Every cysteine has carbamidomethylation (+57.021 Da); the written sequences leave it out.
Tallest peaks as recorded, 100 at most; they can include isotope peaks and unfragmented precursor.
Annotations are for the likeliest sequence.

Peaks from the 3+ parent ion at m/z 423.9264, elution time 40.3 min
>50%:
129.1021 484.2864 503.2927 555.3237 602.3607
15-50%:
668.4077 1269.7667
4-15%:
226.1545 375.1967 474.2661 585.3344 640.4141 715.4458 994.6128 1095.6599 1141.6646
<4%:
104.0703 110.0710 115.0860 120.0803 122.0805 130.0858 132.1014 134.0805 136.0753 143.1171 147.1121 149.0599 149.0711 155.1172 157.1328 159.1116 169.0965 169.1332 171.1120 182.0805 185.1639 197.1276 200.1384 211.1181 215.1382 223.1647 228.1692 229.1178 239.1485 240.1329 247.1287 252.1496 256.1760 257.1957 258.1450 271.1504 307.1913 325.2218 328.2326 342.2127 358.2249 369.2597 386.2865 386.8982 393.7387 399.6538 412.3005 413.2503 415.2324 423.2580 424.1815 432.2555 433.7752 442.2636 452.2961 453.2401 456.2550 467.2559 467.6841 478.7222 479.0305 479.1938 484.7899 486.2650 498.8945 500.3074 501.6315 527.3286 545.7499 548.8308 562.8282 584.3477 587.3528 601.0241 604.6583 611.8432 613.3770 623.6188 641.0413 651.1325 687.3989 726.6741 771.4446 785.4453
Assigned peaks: 147.1121 y1 +K, 432.2555 y3 +RE, 503.2927 y4 +A, 252.1496 y4++, 602.3607 y5 +V, 715.4458 y6 +L, 358.2249 y6++, 256.1760 b2 +RV, 369.2597 b3 +L, 484.2864 b4 +D, 555.3237 b5 +A, 668.4077 b6 +L, 994.6128 b9 +VAR, 129.1021 y1-H2O, 130.0858 y1-NH3, 258.1450 y2-H2O, 415.2324 y3-NH3, 486.2650 y4-NH3, 584.3477 y5-H2O, 585.3344 y5-NH3, 239.1485 b2-NH3, 120.0803 b2-NH3++, 467.2559 b4-NH3, 527.3286 a5, 640.4141 a6, 1269.7667 precursor, 143.1171 internal VA-CO, 171.1120 internal VA, 229.1178 internal LD, 456.2550 internal VARE
Ranked matches:
  RVLDALVAREK (confidence 0.99)
Mods: none; Calculated mass: 1268.7565 Da; Precursor mass error: +0.7 ppm; Matched intensity: 78%; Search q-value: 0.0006; Protein: Trafficking protein particle complex subunit 5 (TRAPPC5, Q8IUR0); Organism: Homo sapiens; Neutral mass: 1268.757 Da; Residues the ladder does not order: R1-V2

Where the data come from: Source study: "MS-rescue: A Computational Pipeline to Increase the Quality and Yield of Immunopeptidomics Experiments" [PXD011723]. The sample is from Homo sapiens. Digestion enzyme: none used. The data come from Orbitrap Fusion Lumos.